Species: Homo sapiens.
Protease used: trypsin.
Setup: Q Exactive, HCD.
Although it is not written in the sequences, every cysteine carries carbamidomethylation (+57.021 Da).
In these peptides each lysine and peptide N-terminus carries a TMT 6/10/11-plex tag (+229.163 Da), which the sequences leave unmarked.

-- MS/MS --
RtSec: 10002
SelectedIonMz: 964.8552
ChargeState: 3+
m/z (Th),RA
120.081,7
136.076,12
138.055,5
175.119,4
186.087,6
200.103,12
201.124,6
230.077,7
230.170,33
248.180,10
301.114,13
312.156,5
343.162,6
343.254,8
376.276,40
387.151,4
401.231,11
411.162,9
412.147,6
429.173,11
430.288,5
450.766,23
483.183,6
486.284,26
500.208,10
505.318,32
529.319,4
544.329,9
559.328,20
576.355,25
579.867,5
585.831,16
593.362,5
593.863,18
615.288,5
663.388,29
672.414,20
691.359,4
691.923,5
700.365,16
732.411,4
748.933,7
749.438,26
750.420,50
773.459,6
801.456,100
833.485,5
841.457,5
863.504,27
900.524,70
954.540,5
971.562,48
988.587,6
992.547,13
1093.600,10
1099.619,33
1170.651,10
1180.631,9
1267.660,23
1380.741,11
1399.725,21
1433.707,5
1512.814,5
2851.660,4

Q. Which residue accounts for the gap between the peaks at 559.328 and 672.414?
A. The peaks are 113.086 apart, matching leucine or isoleucine (L/I) with residue mass 113.084.

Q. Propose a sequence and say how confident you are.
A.
* LSEIEVAQANDIISSTEISSAEK [0.99]

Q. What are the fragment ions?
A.
- internal AN, 186.087
- internal AQ, 200.103
- internal IS, 201.124
- internal ND, 230.077
- whole tag, 230.170
- internal AND, 301.114
- internal NDI, 343.162
- b1, 343.254
- y1, 376.276
- internal QAND, 429.173
- b2, 430.288
- y2, 505.318
- b3, 559.328
- y3, 576.355
- y4, 663.388
- b4, 672.414
- y5-H2O, 732.411
- y5, 750.420
- a5, 773.459
- b5, 801.456
- y6, 863.504
- b6, 900.524
- b7, 971.562
- y7, 992.547
- y8, 1093.600
- b8, 1099.619
- b9, 1170.651
- y9, 1180.631
- y10, 1267.660
- y11, 1380.741
- b11, 1399.725
- b12, 1512.814